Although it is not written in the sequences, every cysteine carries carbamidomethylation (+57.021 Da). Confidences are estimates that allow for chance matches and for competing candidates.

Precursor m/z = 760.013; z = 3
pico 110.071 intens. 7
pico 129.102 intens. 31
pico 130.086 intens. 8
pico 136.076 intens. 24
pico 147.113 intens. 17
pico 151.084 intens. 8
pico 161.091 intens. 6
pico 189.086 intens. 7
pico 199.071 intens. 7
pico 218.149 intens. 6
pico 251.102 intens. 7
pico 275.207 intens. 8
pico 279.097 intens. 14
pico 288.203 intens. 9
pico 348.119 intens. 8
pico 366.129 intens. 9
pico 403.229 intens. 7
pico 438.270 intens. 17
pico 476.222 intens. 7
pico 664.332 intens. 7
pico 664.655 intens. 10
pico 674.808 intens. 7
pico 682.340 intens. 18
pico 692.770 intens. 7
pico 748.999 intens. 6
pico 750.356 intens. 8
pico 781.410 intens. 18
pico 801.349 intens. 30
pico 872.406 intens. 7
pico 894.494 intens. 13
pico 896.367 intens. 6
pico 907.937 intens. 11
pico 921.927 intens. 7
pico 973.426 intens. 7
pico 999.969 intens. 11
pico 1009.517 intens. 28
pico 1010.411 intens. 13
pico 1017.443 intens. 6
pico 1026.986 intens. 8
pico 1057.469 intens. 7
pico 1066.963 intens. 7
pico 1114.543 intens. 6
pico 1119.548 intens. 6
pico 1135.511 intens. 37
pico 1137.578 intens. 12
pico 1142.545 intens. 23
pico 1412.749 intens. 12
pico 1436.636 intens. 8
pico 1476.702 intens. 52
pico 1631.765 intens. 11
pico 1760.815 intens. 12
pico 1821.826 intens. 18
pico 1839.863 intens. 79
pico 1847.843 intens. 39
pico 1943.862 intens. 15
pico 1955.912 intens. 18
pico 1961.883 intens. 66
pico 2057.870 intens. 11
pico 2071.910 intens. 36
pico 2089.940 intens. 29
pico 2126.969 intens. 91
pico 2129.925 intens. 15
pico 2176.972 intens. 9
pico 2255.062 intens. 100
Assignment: TSQNSELNNMQDLVEDYKK + a sodium ion in place of a proton (+21.982 Da) (site open) - good, 90%
Source protein: Keratin, type II cytoskeletal 2 epidermal (KRT2, P35908)
Observed mass: 2277.017 Da
Fragment matches: 1961.883 y16 | 1847.843 y15 | 129.102 y1-18 | 2089.940 y17 | 1009.517 y8 | 136.076 immonium Y | 781.410 y6 | 682.340 y5 | 147.113 y1 | 438.270 y3 | 1943.862 y16-18 | 1010.411 b9 | 894.494 y7 | 1760.815 y14 | 1137.578 y9 | 2176.972 y18 | 275.207 y2 | 130.086 y1-17 | 189.086 b2 | 664.332 y5-18 | 161.091 a2 | 896.367 b8

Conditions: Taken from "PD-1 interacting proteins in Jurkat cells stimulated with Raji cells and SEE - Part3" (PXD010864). The sample material stems from Homo sapiens. Experimental condition: strain: Jurkat T cells with Raji B cells; material: cell lysate; extract: Strep-Tactin affinity purification of PD-1 complexes. The enzyme used for digestion was trypsin. Mass spectrometer used: Orbitrap Fusion Lumos. Multiply charged fragments may be listed at their singly charged m/z, since the data were charge-deconvoluted.